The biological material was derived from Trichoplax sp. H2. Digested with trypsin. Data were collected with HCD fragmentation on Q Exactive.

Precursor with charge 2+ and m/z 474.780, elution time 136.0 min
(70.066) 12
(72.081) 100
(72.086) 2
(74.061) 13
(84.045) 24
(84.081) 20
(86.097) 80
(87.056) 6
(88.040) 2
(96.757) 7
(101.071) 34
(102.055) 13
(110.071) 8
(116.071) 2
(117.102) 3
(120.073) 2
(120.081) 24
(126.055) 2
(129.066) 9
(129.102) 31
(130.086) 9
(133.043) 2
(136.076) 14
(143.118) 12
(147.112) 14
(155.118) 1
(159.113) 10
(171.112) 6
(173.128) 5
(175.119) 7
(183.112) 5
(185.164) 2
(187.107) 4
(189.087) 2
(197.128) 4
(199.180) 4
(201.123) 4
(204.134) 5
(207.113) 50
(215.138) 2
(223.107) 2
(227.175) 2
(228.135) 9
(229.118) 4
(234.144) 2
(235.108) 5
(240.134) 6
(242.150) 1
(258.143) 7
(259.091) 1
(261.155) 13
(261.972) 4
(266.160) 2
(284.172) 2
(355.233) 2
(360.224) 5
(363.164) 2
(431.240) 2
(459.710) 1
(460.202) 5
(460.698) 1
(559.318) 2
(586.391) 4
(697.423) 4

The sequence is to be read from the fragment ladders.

Neutral precursor mass: 947.545 Da, from m/z 474.780 at charge 2+.

y ions in order from the C-terminus, measured from water plus a proton (19.018):
y1 147.112: +128.094 = K
y2 261.155: +114.043 = N
y3 360.224: +99.069 = V
y5 586.391: +226.167 = possibly L/I + L/I
Delta (MH+ - last y): 362.16 = a gap, not read here

b ions: N-terminus first, starting mass one proton (1.007):
b2 235.108: +234.101 = a gap, perhaps A + Y, or F + S, or H + P
b3 363.164: +128.056 = Q

These singly charged ions give only part of the sequence: [gap 234.101]Q[gap 226.167]VNK.

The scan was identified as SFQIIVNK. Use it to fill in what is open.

234.101 = SF (calculated 234.100)
226.167 = II (calculated 226.168)
The whole peptide comes to 947.544 Da, against 947.545 measured.

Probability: 95%
Peak identities:
  72.081 imm(V)
  84.045 imm(Q-NH3)
  84.081 imm(K-NH3)
  86.097 imm(L/I)
  87.056 imm(N)
  101.071 imm(Q)
  120.081 imm(F)
  129.102 y1-H2O
  130.086 y1-NH3
  147.112 y1
  199.180 internal II-CO
  207.113 a2
  227.175 internal II
  235.108 b2
  242.150 internal QI
  261.155 y2
  355.233 internal QII
  360.224 y3
  363.164 b3
  586.391 y5
  697.423 y6-NH3